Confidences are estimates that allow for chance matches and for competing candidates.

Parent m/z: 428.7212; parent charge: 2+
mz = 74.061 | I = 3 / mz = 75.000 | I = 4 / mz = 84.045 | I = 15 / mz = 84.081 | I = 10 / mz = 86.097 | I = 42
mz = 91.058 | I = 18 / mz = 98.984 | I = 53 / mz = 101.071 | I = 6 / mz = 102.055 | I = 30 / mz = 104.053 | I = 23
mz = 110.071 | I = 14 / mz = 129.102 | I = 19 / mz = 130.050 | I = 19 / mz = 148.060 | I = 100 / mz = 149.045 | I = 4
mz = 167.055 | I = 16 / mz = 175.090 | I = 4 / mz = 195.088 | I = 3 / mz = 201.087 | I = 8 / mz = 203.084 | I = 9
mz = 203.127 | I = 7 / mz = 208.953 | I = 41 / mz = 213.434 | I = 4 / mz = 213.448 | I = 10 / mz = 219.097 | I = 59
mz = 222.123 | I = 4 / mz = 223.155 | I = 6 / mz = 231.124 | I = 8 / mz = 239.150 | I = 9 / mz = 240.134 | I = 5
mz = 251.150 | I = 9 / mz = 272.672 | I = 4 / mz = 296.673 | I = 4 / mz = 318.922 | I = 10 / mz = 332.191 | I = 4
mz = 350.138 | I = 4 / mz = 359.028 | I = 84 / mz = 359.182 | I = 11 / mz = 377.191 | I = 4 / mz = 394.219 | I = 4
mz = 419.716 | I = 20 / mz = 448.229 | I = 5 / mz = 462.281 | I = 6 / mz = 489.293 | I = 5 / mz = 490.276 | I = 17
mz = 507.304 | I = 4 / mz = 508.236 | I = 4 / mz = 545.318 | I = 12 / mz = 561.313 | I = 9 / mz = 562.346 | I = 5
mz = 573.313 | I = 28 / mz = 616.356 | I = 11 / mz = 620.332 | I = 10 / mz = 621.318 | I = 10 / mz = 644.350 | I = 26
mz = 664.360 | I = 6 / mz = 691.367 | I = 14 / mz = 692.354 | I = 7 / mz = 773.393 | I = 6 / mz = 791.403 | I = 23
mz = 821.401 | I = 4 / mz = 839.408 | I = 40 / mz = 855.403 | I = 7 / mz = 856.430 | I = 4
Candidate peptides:
  QKHIMAE (confidence 99%)
Calculated mass: 855.4273 Da | Mass error: +0.7 ppm | Share of listed intensity explained: 45% | Bonds covered: 4 of 6 | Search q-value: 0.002 | Protein match: Serine/threonine-protein kinase Sgk3 (SGK3, Q96BR1) | Location: 204-210 | Order taken from the database: Q1-H3
Interpreted peaks: {"148.060": "y1", "219.097": "y2", "350.138": "y3", "394.219": "b3", "507.304": "b4", "130.050": "y1-H2O", "201.087": "y2-H2O", "239.150": "b2-H2O", "240.134": "b2-NH3", "377.191": "b3-NH3", "489.293": "b4-H2O", "490.276": "b4-NH3", "620.332": "b5-H2O", "621.318": "b5-NH3", "691.367": "b6-H2O", "692.354": "b6-NH3", "101.071": "a1", "419.716": "precursor-H2O²⁺", "856.430": "precursor", "84.045": "imm. E-H2O", "84.081": "imm. K-NH3", "86.097": "imm. L/I", "102.055": "imm. E", "104.053": "imm. M", "110.071": "imm. H"}

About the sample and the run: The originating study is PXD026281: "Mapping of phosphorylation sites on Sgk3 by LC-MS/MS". Species: Homo sapiens. The sample: strain: Sf9 insect cells (expression host); material: purified recombinant Sgk3 protein; extract: GluC digest. Cleaved with Glu-C. MS instrument: Q Exactive. Processing: isotope clusters collapsed and converted to charge 1; other peaks left as measured.